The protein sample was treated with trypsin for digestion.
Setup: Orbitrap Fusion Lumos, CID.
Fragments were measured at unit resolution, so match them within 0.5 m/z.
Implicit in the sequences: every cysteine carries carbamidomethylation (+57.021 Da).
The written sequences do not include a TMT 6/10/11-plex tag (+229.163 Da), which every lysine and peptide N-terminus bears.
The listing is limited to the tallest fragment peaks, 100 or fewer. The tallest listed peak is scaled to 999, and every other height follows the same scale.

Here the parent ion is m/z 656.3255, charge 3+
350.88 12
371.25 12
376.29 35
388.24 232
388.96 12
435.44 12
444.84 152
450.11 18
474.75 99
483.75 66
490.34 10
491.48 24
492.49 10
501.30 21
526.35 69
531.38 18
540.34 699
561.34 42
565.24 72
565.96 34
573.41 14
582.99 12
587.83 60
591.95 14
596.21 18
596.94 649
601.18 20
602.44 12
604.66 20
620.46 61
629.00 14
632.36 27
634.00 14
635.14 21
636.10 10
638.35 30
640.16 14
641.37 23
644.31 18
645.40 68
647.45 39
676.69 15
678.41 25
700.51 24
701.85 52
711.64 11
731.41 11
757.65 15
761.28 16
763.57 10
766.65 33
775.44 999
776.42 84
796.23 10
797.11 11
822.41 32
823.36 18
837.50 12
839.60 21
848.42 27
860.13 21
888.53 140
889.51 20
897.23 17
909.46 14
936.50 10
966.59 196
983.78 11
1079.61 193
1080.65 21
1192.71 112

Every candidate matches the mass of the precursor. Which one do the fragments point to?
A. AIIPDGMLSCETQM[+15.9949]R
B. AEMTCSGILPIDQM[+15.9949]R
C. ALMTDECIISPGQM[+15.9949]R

It's B: AEMTCSGILPIDQM[+15.9949]R.

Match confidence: 99%
Peaks accounted for: 565.24 -> y4, 678.41 -> y5, 775.44 -> y6, 388.24 -> y6 2+, 888.53 -> y7, 444.84 -> y7 2+, 501.30 -> y8 2+, 561.34 -> b3, 822.41 -> b5, 966.59 -> b7, 483.75 -> b7 2+, 1079.61 -> b8, 540.34 -> b8 2+, 1192.71 -> b9, 596.94 -> b9 2+, 701.85 -> b11 2+, 474.75 -> b7-H2O 2+, 587.83 -> b9-H2O 2+, 776.42 -> y6 isotope, 823.36 -> b5 isotope, 889.51 -> y7 isotope, 1080.65 -> b8 isotope